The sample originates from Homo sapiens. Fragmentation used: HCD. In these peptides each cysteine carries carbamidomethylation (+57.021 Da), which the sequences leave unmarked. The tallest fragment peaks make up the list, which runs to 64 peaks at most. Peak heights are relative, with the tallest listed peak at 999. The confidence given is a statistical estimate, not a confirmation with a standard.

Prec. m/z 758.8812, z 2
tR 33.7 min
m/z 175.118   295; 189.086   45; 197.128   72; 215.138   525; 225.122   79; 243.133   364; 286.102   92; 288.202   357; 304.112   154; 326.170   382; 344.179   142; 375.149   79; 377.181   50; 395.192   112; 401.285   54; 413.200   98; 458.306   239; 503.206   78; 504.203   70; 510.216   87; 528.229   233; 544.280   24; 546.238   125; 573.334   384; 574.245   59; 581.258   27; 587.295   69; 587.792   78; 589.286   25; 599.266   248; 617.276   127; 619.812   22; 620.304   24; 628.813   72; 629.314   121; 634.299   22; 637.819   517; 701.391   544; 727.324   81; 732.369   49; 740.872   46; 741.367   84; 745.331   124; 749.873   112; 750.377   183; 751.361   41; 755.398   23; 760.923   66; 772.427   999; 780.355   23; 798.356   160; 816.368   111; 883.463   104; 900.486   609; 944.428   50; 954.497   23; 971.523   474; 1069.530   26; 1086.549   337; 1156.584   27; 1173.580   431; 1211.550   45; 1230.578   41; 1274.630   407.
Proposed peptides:
#1 EITSDAQAQDGIIR 99%
Elemental formula: C62H105N19O25
Calculated mass: 1515.7529 Da
Species: Homo sapiens
Observed mass: 1515.748 Da
Fragment ions: y1 at 175.118 | y2 at 288.202 | y3 at 401.285 | y4 at 458.306 | y5 at 573.334 | y6 at 701.391 | y7 at 772.427 | y8 at 900.486 | y9 at 971.523 | y10 at 1086.549 | y11 at 1173.580 | y11(2+) at 587.295 | y12 at 1274.630 | y12(2+) at 637.819 | b2 at 243.133 | b3 at 344.179 | b5 at 546.238 | b6 at 617.276 | b7 at 745.331 | b8 at 816.368 | b9 at 944.428 | y7-NH3 at 755.398 | y8-NH3 at 883.463 | y9-NH3 at 954.497 | y10-NH3 at 1069.530 | y12-H2O(2+) at 628.813 | b2-H2O at 225.122 | b3-H2O at 326.170 | b4-H2O at 413.200 | b5-H2O at 528.229 | b6-H2O at 599.266 | b7-H2O at 727.324 | b8-H2O at 798.356 | b12-H2O at 1211.550 | a2 at 215.138 | parent-H2O(2+) at 749.873 | internal-TS at 189.086 | internal-TSD-H2O at 286.102 | internal-TSD at 304.112 | internal-TSDA at 375.149 | y11(2+)+i at 587.792 | parent-H2O(2+)+i at 750.377